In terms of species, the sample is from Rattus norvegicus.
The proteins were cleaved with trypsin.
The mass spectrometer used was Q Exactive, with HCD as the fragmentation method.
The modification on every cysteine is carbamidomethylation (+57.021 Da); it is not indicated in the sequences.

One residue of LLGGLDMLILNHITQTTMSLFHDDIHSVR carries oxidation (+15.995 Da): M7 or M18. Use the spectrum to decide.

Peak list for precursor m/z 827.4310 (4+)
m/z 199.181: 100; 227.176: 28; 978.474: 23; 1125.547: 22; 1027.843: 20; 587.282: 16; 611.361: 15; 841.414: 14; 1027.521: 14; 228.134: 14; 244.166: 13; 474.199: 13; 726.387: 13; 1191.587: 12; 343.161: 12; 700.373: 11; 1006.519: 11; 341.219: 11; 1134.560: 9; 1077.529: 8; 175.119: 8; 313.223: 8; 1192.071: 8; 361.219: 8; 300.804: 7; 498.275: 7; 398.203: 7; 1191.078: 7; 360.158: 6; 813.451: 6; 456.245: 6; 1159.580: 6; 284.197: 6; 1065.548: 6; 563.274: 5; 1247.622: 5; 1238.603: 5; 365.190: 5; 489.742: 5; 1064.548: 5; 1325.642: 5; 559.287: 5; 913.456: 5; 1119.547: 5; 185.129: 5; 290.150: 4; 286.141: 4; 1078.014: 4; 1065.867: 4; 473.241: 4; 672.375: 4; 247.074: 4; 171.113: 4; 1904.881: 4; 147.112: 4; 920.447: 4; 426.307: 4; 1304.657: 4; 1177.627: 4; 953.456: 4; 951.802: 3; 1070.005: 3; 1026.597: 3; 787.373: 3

It is on M18, making the peptide LLGGLDMLILNHITQTTM(ox)SLFHDDIHSVR. Placement on M18 fits b7 at 700.373, y18^2 at 1077.529 and y19^2 at 1134.560; placement on M7 does not.

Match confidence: 99%
Peak assignments: 171.113 int(LG) | 175.119 y1 | 199.181 a2 | 227.176 b2 | 228.134 int(LN) | 247.074 int(DM) | 284.197 b3 | 286.141 int(GLD) | 313.223 a4 | 341.219 b4 | 343.161 int(GGLD) | 360.158 int(LDM) | 361.219 y3 | 365.190 int(LNH) | 473.241 int(LDML) | 489.742 y8^2 | 498.275 y4 | 563.274 y9^2 | 611.361 y5 | 672.375 a7 | 700.373 b7 | 726.387 y6 | 787.373 y13^2 | 813.451 b8 | 841.414 y7 | 913.456 y23^3 | 951.802 y24^3 | 978.474 y8 | 1027.521 y27^3 | 1077.529 y18^2 | 1125.547 y9 | 1134.560 y19^2 | 1191.078 y20^2 | 1191.587 y20^2 isotope | 1238.603 y10 | 1247.622 y21^2 | 1325.642 y11